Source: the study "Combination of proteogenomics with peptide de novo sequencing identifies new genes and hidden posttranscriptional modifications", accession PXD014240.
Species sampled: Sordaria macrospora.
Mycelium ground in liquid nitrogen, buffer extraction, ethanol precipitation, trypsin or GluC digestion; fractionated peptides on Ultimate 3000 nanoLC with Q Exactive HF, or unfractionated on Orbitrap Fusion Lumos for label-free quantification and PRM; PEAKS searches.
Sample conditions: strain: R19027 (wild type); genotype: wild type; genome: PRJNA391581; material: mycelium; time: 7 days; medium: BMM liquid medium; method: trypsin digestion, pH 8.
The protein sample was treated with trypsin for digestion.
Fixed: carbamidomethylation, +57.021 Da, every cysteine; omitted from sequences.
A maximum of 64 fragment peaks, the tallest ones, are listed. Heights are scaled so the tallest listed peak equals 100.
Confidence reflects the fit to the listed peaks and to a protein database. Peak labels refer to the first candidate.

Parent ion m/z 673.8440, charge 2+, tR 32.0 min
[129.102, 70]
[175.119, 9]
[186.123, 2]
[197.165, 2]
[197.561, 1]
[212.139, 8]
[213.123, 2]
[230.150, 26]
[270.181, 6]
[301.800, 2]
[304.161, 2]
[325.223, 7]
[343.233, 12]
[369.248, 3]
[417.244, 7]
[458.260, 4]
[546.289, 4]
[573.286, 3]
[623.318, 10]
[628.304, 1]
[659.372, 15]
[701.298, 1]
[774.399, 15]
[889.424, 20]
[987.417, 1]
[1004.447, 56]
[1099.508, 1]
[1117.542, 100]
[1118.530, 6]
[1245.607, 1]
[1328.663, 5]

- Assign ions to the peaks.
  y1 175.119 | b2-H2O 212.139 | b2-NH3 213.123 | b2 230.150 | y2 304.161 | b3-H2O 325.223 | b3 343.233 | y3 417.244 | b4 458.260 | y4 546.289 | b5 573.286 | y10 2+ 623.318 | y5 659.372 | y6 774.399 | y7 889.424 | y8-NH3 987.417 | y8 1004.447 | y9 1117.542

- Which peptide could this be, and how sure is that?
  1) TKLDDDLELER (0.99)